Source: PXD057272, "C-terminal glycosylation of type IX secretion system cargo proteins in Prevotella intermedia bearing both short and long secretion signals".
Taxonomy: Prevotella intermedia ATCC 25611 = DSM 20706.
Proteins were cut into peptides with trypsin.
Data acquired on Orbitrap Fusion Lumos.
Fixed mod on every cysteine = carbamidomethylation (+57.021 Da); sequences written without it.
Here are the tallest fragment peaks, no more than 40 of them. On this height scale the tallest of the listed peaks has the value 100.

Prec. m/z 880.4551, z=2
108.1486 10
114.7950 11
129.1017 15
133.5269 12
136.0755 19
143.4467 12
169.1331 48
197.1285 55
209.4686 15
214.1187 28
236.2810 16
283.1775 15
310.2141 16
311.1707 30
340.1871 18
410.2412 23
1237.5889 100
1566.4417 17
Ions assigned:
129.1017: y1-H2O
169.1331: int. PV-CO
197.1285: int. PV
214.1187: b2
283.1775: a3
310.2141: int. PVI
311.1707: b3
340.1871: int. IPE
410.2412: b4
1237.5889: y10
Candidate: VNPVIPEITNQTCFK
Conf.: 0.90
Not ruled out: none
Monoisotopic mass: 1758.8975 Da | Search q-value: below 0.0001 | Measured neutral mass: 1758.896 Da | Order taken from the database: V1-N2, P6-K15